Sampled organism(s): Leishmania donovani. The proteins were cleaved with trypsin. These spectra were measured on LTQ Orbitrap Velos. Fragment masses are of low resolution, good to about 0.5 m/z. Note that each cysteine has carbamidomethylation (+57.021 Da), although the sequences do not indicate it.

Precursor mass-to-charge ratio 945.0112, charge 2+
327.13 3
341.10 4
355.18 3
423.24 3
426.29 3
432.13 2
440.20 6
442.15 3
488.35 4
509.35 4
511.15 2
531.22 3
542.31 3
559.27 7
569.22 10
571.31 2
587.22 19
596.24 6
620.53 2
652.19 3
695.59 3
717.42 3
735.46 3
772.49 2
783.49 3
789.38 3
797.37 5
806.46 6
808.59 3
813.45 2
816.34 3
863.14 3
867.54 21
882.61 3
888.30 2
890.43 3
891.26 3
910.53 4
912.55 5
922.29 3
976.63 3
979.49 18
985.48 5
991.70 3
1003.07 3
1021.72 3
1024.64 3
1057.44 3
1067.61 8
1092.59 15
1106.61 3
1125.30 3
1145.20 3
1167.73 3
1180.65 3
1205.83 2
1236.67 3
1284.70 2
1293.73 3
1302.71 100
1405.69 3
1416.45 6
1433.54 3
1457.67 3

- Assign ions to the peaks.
  509.35 y(5), 596.24 y(6) +S, 979.49 y(10), 1092.59 y(11) +L, 1302.71 y(13) +PI, 587.22 b(6), 797.37 b(8) +PI, 910.53 b(9) +L, 1180.65 b(12) +GNV, 1293.73 b(13) +I, 1284.70 y(13)-H2O, 569.22 b(6)-H2O, 559.27 a(6)

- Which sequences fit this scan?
  1. VDESGVPILGNVISYGAAK (0.99)